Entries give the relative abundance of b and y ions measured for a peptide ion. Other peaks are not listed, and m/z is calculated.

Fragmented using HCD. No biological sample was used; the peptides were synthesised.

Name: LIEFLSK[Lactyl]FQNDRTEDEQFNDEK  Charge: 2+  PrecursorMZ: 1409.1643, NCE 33
[147.113,344] <y1>
[227.175,740] <b2>
[276.155,527] <y2>
[356.218,999] <b3>
[391.182,381] <y3>
[503.286,707] <b4>
[505.225,548] <y4>
[652.294,403] <y5>

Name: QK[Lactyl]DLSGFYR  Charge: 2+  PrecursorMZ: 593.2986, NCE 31
[175.119,401] <y1>
[329.182,143] <b2>
[338.182,136] <y2>
[351.177,11] <b6²⁺>
[429.211,60] <y7²⁺>
[444.209,122] <b3>
[485.251,85] <y3>
[529.269,14] <y8²⁺>
[542.272,460] <y4>
[629.304,935] <y5>
[742.388,493] <y6>
[848.415,13] <b7>
[857.415,999] <y7>
[1011.478,7] <b8>
[1057.531,139] <y8>

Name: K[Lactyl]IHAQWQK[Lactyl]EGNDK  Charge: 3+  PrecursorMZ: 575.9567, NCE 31
[147.113,999] <y1>
[262.140,310] <y2>
[325.685,134] <b5²⁺>
[376.183,144] <y3>
[381.685,10] <y6²⁺>
[418.724,257] <b6²⁺>
[433.204,721] <y4>
[522.303,221] <b4>
[562.247,536] <y5>
[638.302,33] <y10²⁺>
[647.333,16] <b9²⁺>
[650.362,612] <b5>
[732.865,39] <b11²⁺>
[762.363,616] <y6>
[763.373,375] <y12²⁺>
[836.441,194] <b6>
[964.500,210] <b7>
[1076.501,137] <y8>

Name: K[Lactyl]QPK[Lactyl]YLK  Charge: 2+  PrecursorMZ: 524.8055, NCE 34
[147.113,999] <y1>
[260.197,239] <y2>
[329.182,137] <b2>
[395.211,64] <b5²⁺>
[423.260,99] <y3>
[426.235,60] <b3>
[720.429,165] <y5>
[789.414,872] <b5>
[902.498,533] <b6>